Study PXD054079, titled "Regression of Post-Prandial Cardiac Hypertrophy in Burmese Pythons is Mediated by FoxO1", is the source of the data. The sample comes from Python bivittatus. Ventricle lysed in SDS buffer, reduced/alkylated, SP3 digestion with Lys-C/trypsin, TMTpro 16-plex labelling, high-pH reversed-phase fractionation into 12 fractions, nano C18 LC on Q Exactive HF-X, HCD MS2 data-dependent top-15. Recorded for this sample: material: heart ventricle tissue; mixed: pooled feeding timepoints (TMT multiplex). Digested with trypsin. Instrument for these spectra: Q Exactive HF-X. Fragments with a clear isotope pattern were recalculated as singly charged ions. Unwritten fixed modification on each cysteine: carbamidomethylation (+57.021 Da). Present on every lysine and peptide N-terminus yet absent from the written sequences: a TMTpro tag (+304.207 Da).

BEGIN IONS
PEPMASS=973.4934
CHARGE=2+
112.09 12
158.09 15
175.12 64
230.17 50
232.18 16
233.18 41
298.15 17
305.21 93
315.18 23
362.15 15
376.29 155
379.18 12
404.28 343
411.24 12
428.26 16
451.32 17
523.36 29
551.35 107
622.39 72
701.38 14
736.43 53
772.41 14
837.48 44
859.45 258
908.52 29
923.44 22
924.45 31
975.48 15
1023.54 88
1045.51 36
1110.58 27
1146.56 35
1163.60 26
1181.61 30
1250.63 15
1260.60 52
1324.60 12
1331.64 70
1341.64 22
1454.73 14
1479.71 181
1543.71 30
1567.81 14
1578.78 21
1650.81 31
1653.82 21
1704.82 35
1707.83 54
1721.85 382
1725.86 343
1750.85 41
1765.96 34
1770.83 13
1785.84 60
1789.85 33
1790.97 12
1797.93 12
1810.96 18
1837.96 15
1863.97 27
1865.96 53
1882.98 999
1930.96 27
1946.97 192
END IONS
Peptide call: VFANTADSACLLGM[+15.9949]R
Match probability: 0.99
Mods: oxidation on M14
Formula: C76[13C]7H137N21[15N]2O26S2
Precursor mass error: +0.0 ppm
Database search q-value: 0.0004
Protein match: ATP-dependent 6-phosphofructokinase (PFKP, A0A9F2PLJ8)
Fragment matches: 175.12 is y1+ +R | 379.18 is y3+ +GM[+15.9949] | 923.44 is y8+ | 1324.60 is y12+ | 404.28 is b1+ +V | 551.35 is b2+ +F | 622.39 is b3+ +A | 736.43 is b4+ +N | 837.48 is b5+ +T | 908.52 is b6+ +A | 1023.54 is b7+ +D | 1110.58 is b8+ +S | 1181.61 is b9+ +A | 1341.64 is b10+ +C | 1454.73 is b11+ +L | 1567.81 is b12+ +L | 158.09 is y1-NH3+ | 315.18 is y3-CH4SO+ | 362.15 is y3-NH3+ | 428.26 is y4-CH4SO+ | 701.38 is y6-CH4SO+ | 772.41 is y7-CH4SO+ | 859.45 is y8-CH4SO+ | 1045.51 is y10-CH4SO+ | 1146.56 is y11-CH4SO+ | 1260.60 is y12-CH4SO+ | 1331.64 is y13-CH4SO+ | 1163.60 is b9-H2O+ | 376.29 is a1+ | 523.36 is a2+ | 112.09 is immonium R-NH3 | 305.21 is whole tag